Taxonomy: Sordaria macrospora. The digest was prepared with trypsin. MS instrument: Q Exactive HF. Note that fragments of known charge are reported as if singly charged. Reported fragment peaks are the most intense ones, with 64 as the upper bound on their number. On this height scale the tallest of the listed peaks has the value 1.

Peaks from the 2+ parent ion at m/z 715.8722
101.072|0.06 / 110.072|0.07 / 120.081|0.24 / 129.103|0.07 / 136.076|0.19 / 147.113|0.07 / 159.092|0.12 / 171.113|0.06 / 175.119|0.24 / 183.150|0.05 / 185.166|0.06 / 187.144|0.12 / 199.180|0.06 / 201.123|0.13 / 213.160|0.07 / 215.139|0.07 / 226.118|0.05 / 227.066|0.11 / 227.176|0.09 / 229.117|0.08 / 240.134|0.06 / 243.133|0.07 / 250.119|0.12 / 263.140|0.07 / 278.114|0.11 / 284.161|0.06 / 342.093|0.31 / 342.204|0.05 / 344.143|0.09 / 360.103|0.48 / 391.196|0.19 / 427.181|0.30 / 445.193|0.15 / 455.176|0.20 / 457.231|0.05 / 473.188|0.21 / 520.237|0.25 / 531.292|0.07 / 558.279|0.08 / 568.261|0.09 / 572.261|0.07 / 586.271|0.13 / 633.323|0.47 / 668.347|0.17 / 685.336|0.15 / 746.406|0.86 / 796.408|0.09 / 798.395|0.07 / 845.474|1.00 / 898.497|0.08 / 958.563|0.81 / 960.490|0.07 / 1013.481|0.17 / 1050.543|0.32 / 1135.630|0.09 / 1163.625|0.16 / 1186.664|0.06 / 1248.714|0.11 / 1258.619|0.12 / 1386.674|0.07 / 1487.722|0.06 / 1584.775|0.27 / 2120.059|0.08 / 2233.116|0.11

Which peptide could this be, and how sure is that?
1. EDDILVLLESER (confident, 99%)

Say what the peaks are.
845.474 y7, 746.406 y6, 958.563 y8, 360.103 b3, 633.323 y5, 342.093 b3-H2O, 520.237 y4, 175.119 y1, 473.188 b4, 455.176 b4-H2O, 391.196 y3, 445.193 a4, 685.336 b6, 586.271 b5, 201.123 DI-CO internal, 227.066 b2-H2O, 344.143 DDI internal, 227.176 IL internal, 568.261 b5-H2O, 558.279 a5, 229.117 DI internal, 215.139 LE-CO internal, 243.133 LE internal, 213.160 LV internal, 199.180 IL-CO internal, 1186.664 y10, 185.166 LV-CO internal, 342.204 DIL internal, 457.231 DDIL internal

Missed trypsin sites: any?
Zero.